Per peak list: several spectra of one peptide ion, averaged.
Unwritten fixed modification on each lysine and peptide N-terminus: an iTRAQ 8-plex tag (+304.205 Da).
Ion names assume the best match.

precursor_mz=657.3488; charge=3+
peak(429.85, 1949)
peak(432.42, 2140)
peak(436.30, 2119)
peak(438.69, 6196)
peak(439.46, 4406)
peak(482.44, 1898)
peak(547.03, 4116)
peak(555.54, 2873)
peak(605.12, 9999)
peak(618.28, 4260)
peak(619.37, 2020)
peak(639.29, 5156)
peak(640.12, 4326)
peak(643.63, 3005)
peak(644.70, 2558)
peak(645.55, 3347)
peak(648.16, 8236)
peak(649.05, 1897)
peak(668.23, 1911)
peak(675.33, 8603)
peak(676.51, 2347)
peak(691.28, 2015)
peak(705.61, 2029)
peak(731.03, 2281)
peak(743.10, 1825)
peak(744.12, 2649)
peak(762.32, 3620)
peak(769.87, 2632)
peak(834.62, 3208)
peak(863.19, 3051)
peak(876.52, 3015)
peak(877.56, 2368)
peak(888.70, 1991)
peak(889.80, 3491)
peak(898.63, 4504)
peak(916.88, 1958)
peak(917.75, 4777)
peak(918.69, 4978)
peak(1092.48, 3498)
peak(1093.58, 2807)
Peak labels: 432.42 (y4); 618.28 (y6 +GE); 675.33 (y7 +G); 762.32 (y8 +S); 555.54 (b8++); 605.12 (b9++ +V); 705.61 (b12++ +SGG); 769.87 (b13++ +E); 834.62 (b14++ +E); 863.19 (b15++ +G); 898.63 (b16++ +A); 619.37 (y6 iso1); 676.51 (y7 iso1)
Candidates: {"GLLYLGMGVSGGEEGAR": "90%"}
Chemical formula: C78[13C]7H140N23[15N]O27S; Theoretical neutral mass: 1969.0246 Da; Explained intensity: 37%; Residues the ladder does not order: G1-G8

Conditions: Species: Arabidopsis thaliana. Fragmentation = CID. Fragment m/z values are accurate only to about 0.5.